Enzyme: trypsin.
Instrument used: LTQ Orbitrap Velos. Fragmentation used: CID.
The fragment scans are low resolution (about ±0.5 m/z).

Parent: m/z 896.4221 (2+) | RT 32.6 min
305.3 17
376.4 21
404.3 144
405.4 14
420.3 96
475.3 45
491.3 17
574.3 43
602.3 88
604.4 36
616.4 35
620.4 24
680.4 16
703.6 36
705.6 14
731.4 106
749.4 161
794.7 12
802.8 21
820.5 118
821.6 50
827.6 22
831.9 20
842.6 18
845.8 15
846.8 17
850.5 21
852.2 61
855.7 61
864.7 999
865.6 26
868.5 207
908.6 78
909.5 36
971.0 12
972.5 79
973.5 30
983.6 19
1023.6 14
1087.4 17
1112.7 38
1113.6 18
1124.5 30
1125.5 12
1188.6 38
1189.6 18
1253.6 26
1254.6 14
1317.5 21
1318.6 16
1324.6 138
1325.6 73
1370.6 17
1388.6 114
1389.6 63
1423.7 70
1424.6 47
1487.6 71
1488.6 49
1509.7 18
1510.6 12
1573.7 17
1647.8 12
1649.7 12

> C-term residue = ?
It is arginine (R).

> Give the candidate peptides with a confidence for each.
[+304.2054]-VAETDYEM[+15.9949]ETQR 99%

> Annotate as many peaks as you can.
376.4 a_1, 404.3 y_3 or b_1, 475.3 b_2, 604.4 b_3, 680.4 y_5, 820.5 b_5, 821.6 b_5 isotope, 972.5 y_7, 973.5 y_7 isotope, 983.6 b_6, 1112.7 b_7, 1113.6 b_7 isotope, 1188.6 y_9, 1189.6 y_9 isotope, 1317.5 y_10, 1318.6 y_10 isotope, 1388.6 y_11, 1389.6 y_11 isotope

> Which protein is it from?
Neurofibromin (Nf1, P97526, Rattus norvegicus), residues 2553 to 2564.

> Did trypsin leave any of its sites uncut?
There are none.

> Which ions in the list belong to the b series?
b2, b3, b5, b6 and b7.